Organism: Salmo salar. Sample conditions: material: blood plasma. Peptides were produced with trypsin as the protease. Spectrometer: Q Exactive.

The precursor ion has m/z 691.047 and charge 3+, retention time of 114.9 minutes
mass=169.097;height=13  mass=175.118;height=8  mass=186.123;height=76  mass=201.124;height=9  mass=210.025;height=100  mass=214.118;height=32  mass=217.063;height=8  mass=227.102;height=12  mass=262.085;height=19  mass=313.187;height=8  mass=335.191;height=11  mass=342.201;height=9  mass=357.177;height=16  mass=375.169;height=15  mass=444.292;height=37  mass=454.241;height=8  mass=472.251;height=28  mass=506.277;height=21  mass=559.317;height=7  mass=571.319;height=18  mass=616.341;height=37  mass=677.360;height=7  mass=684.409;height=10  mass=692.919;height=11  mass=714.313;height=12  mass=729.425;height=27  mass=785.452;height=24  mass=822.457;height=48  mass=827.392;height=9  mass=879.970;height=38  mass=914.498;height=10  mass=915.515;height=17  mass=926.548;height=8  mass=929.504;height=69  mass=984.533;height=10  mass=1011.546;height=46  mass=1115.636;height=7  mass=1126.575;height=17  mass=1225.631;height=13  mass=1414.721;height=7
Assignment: NVVDGSDRISLSVLGDVLGR (0.90)
Molecular formula: C87H151N27O31 | Theoretical neutral mass: 2070.1069 Da | Bond coverage: 10 of 19 | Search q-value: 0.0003 | Protein: Alpha-2-macroglobulin isoform X1 (LOC106612536, A0ABM3FAW8)
Labelled peaks: 175.118 (y1+), 186.123 (a2+), 201.124 (int(IS)), 214.118 (b2+), 313.187 (b3+), 444.292 (y4+), 559.317 (y5+), 616.341 (y6+), 684.409 (y13-NH3++), 692.919 (y13++), 729.425 (y7+), 822.457 (y16++), 879.970 (y17++), 929.504 (y18++), 1115.636 (y11+)
Further peaks fit a co-eluting peptide: M(ox)NLQDLLVDPETIVHSTK (3+), giving 262.085 (b2+), 335.191 (y3+), 375.169 (b3+), 472.251 (y4+), 571.319 (y5+), 785.452 (y7+), 914.498 (y8+), 1011.546 (y9+), 1126.575 (y10+)